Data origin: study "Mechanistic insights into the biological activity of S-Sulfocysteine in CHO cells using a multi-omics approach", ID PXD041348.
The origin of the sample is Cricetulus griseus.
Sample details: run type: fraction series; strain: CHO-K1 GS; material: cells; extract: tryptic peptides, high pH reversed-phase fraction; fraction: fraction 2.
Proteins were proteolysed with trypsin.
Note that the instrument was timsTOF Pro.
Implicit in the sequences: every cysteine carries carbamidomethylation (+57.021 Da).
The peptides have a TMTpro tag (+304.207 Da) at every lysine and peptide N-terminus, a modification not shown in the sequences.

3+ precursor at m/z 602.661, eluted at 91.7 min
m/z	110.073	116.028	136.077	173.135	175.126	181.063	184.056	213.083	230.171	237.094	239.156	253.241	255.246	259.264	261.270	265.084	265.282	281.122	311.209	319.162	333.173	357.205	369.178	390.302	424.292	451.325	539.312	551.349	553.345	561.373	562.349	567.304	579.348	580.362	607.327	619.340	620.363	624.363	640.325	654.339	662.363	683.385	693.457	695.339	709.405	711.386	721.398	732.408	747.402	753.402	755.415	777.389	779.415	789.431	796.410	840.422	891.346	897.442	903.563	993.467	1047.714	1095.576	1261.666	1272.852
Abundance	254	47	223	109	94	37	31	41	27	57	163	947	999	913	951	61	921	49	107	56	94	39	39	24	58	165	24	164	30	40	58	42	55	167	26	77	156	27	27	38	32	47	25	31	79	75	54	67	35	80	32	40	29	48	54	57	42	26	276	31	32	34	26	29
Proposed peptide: FVCEGTVEEK
Posterior probability: 0.90
Mods: only the fixed ones
Molecular formula: C67[13C]14H130N14[15N]4O25S
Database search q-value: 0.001
Measured neutral mass: 1804.961 Da
Residues whose order the peaks leave open: F1-V2, T6-V7
Interpreted peaks: 451.325 y1; 580.362 y2; 709.405 y3; 1095.576 y7; 551.349 b2; 711.386 b3; 840.422 b4; 897.442 b5; 562.349 y2-H2O; 424.292 a1; 683.385 a3